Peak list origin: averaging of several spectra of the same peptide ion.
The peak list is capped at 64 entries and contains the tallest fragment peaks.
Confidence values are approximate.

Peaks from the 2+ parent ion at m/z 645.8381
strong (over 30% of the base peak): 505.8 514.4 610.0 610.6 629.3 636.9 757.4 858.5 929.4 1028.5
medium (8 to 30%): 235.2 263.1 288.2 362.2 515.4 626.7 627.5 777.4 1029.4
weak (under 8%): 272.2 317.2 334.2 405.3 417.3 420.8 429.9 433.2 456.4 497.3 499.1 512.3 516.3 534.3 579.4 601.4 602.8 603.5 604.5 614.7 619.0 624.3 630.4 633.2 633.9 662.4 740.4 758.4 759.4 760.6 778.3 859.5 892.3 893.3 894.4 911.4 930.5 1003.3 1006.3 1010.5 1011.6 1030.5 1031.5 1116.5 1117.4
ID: YVVATQDPELR [high]
Formula: C57H91N15O19 | Cleavages seen: 9 of 10 | Protein: rRNA-processing protein utp23 (utp23, O74862) | Stretches of unproven order: Y1-V2
Peak annotations: a2 (235.2) | b2 (263.1) | y2 (288.2) | a3 (334.2) | b3 (362.2) | a4 (405.3) | y3 (417.3) | b4 (433.2) | y4-17 (497.3) | y9-18^2+ (505.8) | y4 (514.4) | y4 iso1 (515.4) | b5 (534.3) | y5 (629.3) | y5 iso1 (630.4) | precursor-18^2+ (636.9) | b6 (662.4) | y6-17 (740.4) | y6 (757.4) | y6 iso1 (758.4) | b7-18 (759.4) | b7-18 iso1 (760.6) | b7 (777.4) | b7 iso1 (778.3) | y7 (858.5) | y7 iso1 (859.5) | y8-18 (911.4) | y8 (929.4) | y8 iso1 (930.5) | y9-18 (1010.5) | y9 (1028.5) | y9 iso1 (1029.4) | b10 (1116.5) | b10 iso1 (1117.4)

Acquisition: The sample comes from Schizosaccharomyces pombe. Ion dissociation was performed by CID. Fragments were measured at unit resolution, so match them within 0.5 m/z.